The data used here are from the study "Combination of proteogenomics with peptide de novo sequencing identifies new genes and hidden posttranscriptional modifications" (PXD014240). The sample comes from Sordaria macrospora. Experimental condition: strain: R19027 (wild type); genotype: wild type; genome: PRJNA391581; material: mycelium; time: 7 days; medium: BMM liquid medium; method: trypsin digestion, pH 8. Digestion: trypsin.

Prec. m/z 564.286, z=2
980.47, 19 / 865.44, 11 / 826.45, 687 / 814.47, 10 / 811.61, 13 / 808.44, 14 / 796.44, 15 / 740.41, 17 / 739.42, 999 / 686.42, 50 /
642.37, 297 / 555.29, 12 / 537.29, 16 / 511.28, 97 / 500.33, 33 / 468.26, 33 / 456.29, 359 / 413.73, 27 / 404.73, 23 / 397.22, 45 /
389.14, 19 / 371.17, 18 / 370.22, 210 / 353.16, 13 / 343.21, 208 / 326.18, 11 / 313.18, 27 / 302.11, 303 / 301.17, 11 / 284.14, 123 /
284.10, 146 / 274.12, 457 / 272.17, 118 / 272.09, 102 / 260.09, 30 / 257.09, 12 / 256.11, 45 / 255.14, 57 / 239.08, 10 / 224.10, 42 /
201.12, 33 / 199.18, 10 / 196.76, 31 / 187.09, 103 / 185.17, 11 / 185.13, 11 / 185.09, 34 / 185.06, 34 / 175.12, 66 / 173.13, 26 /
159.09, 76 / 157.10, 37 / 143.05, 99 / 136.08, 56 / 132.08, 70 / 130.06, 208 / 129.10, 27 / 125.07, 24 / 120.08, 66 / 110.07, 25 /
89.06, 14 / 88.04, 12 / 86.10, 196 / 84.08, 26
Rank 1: DWSPWLAPR
Probability: 99%
Elemental formula: C54H74N14O13
Explained intensity: 77%
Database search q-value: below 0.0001
Protein's organism: Sordaria macrospora
Measured neutral mass: 1126.557 Da
Peak annotations: y1 175.12 | y2 272.17 | y3 343.21 | y4 456.29 | y5 642.37 | y6 739.42 | y6^2 370.22 | y7 826.45 | y7^2 413.73 | b2 302.11 | b3 389.14 | y2-NH3 255.14 | y3-NH3 326.18 | y5-NH3^2 313.18 | y7-H2O 808.44 | y7-H2O^2 404.73 | b2-H2O 284.10 | a1 88.04 | a2 274.12 | int SP-CO 157.10 | int SP 185.09 | int LA 185.13 | int PW 284.14 | int WSP-H2O 353.16 | int WSP 371.17 | int PWL 397.22 | int PWLA 468.26 | immonium L/I 86.10 | immonium W 159.09